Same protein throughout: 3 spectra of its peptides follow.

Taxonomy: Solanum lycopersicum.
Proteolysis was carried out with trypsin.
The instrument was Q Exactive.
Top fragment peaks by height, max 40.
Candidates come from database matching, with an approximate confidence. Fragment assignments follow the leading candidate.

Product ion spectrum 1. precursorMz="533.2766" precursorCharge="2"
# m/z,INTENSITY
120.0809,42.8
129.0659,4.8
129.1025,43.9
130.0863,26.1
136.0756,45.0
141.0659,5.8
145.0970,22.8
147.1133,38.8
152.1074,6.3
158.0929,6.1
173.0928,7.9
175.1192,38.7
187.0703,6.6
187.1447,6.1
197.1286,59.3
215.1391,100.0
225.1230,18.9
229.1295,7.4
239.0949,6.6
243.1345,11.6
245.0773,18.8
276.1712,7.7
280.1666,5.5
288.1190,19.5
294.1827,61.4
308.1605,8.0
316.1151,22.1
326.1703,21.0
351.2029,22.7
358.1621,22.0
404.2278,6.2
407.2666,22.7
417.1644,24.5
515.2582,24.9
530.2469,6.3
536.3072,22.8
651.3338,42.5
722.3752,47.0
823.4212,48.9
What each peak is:
147.11: y1
294.18: y2
407.27: y3
536.31: y4
651.33: y5
326.17: y5^2
722.38: y6
823.42: y7
243.13: b2
530.25: b5
129.10: y1-18
130.09: y1-17
276.17: y2-18
225.12: b2-18
215.14: a2
145.10: internal-TA-28
173.09: internal-TA
187.07: internal-AD
245.08: internal-DE
288.12: internal-TAD
316.12: internal-ADE
358.16: internal-DEI
417.16: internal-TADE
120.08: imm F
Candidates, best first:
1. ELTADEIFK	99%

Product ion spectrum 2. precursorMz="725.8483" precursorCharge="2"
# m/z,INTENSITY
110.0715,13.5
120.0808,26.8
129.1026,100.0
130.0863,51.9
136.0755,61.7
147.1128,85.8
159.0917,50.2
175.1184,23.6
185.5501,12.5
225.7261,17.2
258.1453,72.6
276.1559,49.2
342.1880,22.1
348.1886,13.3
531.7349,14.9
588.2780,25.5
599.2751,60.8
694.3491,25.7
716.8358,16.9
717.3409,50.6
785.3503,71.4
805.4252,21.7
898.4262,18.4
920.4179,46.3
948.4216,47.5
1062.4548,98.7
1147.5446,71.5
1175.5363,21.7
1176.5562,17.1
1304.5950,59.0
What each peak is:
147.11: y1
276.16: y2
342.19: b3
599.28: b5
785.35: b6
948.42: b7
1062.45: b8
531.73: b8^2
1175.54: b9
588.28: b9^2
1304.60: b10
129.10: y1-18
130.09: y1-17
258.15: y2-18
920.42: a7
1147.54: a9
716.84: prec-18^2
717.34: prec-17^2
136.08: imm Y
159.09: imm W
Candidates, best first:
1. RGQPC(cam)WYNLEK	99%

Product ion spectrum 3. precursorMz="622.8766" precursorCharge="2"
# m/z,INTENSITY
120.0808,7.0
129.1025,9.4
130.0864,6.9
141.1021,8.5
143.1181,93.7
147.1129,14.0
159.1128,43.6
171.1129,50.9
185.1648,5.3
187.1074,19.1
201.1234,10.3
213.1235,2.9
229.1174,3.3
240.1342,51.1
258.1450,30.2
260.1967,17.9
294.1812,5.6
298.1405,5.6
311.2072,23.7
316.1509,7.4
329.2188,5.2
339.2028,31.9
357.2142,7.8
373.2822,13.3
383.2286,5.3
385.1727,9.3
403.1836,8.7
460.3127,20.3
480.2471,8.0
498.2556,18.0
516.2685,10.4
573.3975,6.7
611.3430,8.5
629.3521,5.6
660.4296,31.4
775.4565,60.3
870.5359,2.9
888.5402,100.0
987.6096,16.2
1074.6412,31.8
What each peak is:
147.11: y1
260.20: y2
373.28: y3
460.31: y4
573.40: y5
660.43: y6
775.46: y7
888.54: y8
987.61: y9
1074.64: y10
171.11: b2
258.15: b3
357.21: b4
129.10: y1-18
130.09: y1-17
870.54: y8-18
240.13: b3-18
339.20: b4-18
143.12: a2
329.22: a4
159.11: internal-SV-28
187.11: internal-SV
201.12: internal-LS
229.12: internal-ID
298.14: internal-IDS-18
316.15: internal-IDS
403.18: internal-DSLS
Candidates, best first:
1. GLSVIDSLSLLK	99%

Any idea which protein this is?
Farnesyl pyrophosphate synthase (FPS1, O65004).

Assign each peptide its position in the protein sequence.
GLSVIDSLSLLK (51-62), ELTADEIFK (66-74), RGQPCWYNLEK (103-113).

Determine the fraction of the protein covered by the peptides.
The sequence coverage is 32 of 342 residues, equal to 9%.